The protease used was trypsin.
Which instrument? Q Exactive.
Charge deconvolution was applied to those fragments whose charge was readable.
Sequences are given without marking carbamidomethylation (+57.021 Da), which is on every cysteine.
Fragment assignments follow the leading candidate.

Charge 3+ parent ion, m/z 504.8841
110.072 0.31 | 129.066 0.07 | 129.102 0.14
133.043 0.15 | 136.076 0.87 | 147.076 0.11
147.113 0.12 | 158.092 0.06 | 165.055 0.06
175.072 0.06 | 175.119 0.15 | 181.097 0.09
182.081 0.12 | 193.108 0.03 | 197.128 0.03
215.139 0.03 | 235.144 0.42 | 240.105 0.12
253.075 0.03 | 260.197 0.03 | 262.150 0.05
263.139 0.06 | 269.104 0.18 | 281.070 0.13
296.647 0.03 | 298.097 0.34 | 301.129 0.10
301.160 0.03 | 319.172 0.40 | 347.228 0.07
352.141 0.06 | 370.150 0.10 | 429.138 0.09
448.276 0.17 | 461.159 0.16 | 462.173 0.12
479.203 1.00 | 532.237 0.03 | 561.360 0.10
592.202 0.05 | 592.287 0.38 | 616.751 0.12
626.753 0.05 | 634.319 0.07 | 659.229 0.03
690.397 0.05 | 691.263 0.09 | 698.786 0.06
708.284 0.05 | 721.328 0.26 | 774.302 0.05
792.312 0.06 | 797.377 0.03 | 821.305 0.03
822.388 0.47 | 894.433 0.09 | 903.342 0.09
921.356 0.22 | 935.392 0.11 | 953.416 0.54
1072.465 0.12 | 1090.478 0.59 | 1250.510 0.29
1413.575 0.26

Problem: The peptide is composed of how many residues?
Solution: 12 residues in total.

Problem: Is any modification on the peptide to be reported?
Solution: No, nothing to report.

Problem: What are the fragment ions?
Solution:
110.072 imm. H
133.043 imm. C(cam)
136.076 imm. Y
158.092 y(1)-17
175.119 y(1)
235.144 a(2)
240.105 y(4)^2+
262.150 y(2)
263.139 b(2)
269.104 int HM
296.647 y(5)^2+
298.097 int CH
301.160 y(3)-18
319.172 y(3)
429.138 int CHM
461.159 int YCH
462.173 y(4)-17
479.203 y(4)
592.202 int YCHM
592.287 y(5)
616.751 y(10)-18^2+
691.263 b(5)
721.328 y(6)
774.302 b(6)-18
792.312 b(6)
903.342 b(7)-18
921.356 b(7)
953.416 y(8)
1072.465 y(9)-18
1090.478 y(9)
1250.510 y(10)
1413.575 y(11)

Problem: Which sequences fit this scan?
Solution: VYCHMTEICGSR [99%]

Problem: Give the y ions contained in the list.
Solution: y1, y2, y3, y4, y5, y6, y8, y9, y10 and y11.

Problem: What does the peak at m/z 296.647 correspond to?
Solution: The peak at m/z 296.647 is the ion y(5)^2+, which here means the last 5 residues (ICGSR), charge 2+.